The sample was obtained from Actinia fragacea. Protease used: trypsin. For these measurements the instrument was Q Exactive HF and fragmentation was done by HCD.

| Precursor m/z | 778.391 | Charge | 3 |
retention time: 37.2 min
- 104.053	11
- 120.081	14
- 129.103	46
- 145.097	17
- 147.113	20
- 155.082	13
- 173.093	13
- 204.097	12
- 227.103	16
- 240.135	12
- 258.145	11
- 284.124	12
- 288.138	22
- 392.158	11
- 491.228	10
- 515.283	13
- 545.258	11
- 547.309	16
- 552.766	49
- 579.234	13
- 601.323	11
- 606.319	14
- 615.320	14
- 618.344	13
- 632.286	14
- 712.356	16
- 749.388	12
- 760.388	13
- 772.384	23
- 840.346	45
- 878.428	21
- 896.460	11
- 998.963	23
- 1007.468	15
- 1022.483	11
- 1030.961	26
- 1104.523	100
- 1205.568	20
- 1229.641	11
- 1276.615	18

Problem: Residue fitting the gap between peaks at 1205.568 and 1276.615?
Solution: They sit 71.047 apart, and that matches alanine (A) (residue mass 71.037).

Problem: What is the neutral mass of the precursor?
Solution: Neutral mass: 2332.151 Da; formula: (m/z − 1.00728) × 3.

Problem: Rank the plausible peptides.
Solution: ATEKDSKPSIATPEEMATGLEK
Posterior probability: 99%
Could also be: none in contention

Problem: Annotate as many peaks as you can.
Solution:
y10+ 1104.523
y10++ 552.766
y1-H2O+ 129.103
prec-H2O+++ 772.384
y8+ 878.428
y11+ 1205.568
y1+ 147.113
y12+ 1276.615
a2+ 145.097
y5+ 547.309
int PE 227.103
y9+ 1007.468
b6+ 632.286
b12++ 615.320
b12-H2O++ 606.319
y6+ 618.344
b2-H2O+ 155.082
b2+ 173.093
b7+ 760.388
y7+ 749.388
b3-H2O+ 284.124
b5+ 545.258
y2-H2O+ 258.145
Imm-M 104.053
b12+ 1229.641
y6-NH3+ 601.323

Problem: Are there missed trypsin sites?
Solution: The sequence shows 1: after K4.

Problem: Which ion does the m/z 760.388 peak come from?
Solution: m/z 760.388 is due to b7+, that is, the first 7 residues (ATEKDSK), charge 1+.

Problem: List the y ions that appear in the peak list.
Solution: y1, y5, y6, y7, y8, y9, y10, y11 and y12.